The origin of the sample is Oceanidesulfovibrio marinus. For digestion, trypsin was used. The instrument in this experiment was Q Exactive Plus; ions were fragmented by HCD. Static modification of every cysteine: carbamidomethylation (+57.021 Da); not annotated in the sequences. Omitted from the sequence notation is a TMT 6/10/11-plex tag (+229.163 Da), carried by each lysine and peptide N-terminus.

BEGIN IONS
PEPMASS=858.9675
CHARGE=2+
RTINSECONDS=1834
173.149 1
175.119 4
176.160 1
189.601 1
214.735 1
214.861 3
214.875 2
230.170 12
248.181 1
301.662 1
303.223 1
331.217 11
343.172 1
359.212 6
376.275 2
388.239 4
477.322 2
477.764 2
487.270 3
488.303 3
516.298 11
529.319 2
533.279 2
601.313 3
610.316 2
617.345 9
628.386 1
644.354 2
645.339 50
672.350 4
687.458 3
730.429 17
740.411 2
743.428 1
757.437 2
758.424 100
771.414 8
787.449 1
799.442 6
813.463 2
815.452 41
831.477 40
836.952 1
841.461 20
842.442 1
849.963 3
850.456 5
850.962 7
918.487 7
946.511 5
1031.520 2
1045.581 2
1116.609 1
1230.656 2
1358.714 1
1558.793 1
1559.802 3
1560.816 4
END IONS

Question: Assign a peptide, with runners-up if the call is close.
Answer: EQNAVFPAGTIGQR [0.99]

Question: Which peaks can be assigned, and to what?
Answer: 230.170 intact tag | 331.217 a1 | 771.414 b5 | 918.487 b6 | 850.962 prec-NH3(2+) 13C | 799.442 y8 | 359.212 b1 | 850.456 prec-NH3(2+) | 946.511 y9 | 175.119 y1 | 672.350 b4 | 487.270 b2 | 849.963 prec-H2O(2+) | 601.313 b3 | 644.354 a4 | 1045.581 y10 | 1230.656 y12 | 1116.609 y11 | 343.172 y3-NH3 | 1358.714 y13 | 743.428 a5

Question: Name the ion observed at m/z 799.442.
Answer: Assignment for m/z 799.442: y8, i.e. the last 8 residues (PAGTIGQR), charge 1+.

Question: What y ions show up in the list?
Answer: y1, y8, y9, y10, y11, y12 and y13.

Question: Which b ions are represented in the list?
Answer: b1, b2, b3, b4, b5 and b6.

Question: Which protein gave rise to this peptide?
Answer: Multidrug efflux RND transporter permease subunit (E8L03_11760, A0ABX6NG15), residues 210 to 223; it is shared, with other genes numbering 1.